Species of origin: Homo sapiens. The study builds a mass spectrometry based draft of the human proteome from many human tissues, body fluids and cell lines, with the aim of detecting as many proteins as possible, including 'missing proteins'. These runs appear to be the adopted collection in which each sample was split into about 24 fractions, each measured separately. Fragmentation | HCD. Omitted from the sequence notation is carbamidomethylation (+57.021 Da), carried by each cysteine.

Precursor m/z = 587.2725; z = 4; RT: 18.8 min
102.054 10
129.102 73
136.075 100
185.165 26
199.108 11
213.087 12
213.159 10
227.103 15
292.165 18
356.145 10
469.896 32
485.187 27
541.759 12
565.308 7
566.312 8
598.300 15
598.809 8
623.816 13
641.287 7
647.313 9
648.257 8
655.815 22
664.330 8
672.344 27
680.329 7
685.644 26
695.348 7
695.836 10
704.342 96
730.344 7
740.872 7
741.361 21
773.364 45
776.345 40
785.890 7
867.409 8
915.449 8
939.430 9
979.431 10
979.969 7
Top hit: YKPEEEYPDLSKHNNHM[Oxidation]AK (very high)
PTMs: oxidation on M17; Theoretical neutral mass: 2345.0746 Da; Precursor error: -5.9 ppm; Bonds covered: 7 of 18; From protein: Creatine kinase M-type (CKM, P06732); Protein positions: 14-32; Observed mass: 2345.061 Da; Order not fixed by the main ion series: Y1-K2, S11-K19
Peaks accounted for: y9++ (541.759) | y10++ (598.300) | y11++ (655.815) | y12++ (704.342) | y12+++ (469.896) | y16++ (979.431) | y17+++ (685.644) | b2 (292.165) | b6 (776.345) | y1-H2O (129.102) | y11-CH4SO++ (623.816) | y12-CH4SO++ (672.344) | y12-NH3++ (695.836) | internal-PE-CO (199.108) | internal-PD (213.087) | internal-PE (227.103) | internal-PEE (356.145) | internal-PEEE (485.187) | immonium E (102.054) | immonium Y (136.075)